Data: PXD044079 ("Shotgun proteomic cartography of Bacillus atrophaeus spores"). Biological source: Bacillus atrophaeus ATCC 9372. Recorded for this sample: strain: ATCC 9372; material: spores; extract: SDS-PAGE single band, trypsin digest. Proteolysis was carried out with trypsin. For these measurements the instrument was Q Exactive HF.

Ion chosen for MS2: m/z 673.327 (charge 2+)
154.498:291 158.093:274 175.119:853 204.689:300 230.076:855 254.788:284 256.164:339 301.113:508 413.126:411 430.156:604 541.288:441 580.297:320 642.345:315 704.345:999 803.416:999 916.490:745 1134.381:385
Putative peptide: DNAEIVYGHTAR (confidence 0.99)
Formula: C57H88N18O20
Calculated mass: 1344.6422 Da
Bonds covered: 7 of 11
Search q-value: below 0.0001
Source protein: Mannose-6-phosphate isomerase (BATR1942_15780, A0ABM5M1M9)
Protein positions: 125-136
Measured neutral mass: 1344.639 Da
Peak labels: 175.119 y1; 541.288 y5; 704.345 y6; 803.416 y7; 916.490 y8; 230.076 b2; 301.113 b3; 430.156 b4; 158.093 y1-NH3; 413.126 b4-NH3